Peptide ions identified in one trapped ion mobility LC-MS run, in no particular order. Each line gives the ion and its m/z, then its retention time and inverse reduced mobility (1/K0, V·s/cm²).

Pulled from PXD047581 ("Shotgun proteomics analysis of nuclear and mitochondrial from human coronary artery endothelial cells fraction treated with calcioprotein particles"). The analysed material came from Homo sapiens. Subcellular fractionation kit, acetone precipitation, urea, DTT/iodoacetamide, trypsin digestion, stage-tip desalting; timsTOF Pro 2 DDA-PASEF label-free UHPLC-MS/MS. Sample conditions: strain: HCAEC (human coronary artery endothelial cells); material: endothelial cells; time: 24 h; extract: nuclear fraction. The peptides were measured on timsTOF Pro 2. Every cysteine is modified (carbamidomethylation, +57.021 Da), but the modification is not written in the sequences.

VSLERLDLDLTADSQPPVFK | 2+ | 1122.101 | 44.4 min | 1.224
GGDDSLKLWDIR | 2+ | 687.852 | 33.3 min | 1.003
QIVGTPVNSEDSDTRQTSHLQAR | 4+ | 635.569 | 15.0 min | 0.916
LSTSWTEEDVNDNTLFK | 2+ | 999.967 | 38.4 min | 1.152
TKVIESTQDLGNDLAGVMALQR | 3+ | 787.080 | 41.8 min | 1.052
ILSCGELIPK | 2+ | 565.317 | 27.7 min | 0.903
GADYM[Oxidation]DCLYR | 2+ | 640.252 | 35.2 min | 0.907
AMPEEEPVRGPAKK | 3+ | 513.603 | 9.2 min | 0.784
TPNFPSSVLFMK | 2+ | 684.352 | 42.6 min | 0.955
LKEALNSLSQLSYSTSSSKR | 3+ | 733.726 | 23.7 min | 0.963
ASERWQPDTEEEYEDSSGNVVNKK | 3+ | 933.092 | 17.8 min | 1.075
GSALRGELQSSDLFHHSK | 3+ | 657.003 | 18.4 min | 0.905
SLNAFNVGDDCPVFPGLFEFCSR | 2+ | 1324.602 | 52.1 min | 1.330
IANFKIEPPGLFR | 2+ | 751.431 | 38.6 min | 1.036
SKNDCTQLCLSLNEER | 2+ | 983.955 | 22.2 min | 1.138
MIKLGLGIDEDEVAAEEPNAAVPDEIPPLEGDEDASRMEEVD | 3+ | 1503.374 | 48.8 min | 1.223
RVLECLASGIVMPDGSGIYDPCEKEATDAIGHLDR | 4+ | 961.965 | 42.8 min | 1.074
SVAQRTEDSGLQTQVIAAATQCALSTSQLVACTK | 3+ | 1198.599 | 47.3 min | 1.148
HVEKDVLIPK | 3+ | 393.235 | 11.6 min | 0.741
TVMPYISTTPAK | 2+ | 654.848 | 26.2 min | 0.937
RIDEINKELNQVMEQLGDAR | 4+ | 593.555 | 43.9 min | 0.837
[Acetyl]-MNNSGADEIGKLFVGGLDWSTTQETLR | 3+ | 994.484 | 52.2 min | 1.196
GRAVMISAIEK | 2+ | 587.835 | 16.5 min | 0.890
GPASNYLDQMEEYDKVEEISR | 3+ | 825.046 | 37.5 min | 0.950
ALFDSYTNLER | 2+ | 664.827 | 33.0 min | 0.971
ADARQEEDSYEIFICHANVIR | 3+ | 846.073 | 35.1 min | 1.051
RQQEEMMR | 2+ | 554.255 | 7.6 min | 0.872
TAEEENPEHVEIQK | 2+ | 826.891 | 12.1 min | 1.042
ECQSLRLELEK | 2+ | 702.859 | 19.9 min | 0.967
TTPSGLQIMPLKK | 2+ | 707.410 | 25.6 min | 1.031
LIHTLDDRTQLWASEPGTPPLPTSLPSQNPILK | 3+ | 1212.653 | 45.7 min | 1.142
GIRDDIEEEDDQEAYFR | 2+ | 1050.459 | 27.7 min | 1.166
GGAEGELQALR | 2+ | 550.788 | 18.9 min | 0.864
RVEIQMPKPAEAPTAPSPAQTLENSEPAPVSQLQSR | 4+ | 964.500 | 37.0 min | 0.936
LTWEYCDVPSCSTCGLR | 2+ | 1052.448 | 34.5 min | 1.162
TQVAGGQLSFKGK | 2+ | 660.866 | 13.6 min | 1.012
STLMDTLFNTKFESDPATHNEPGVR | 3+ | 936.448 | 40.8 min | 1.069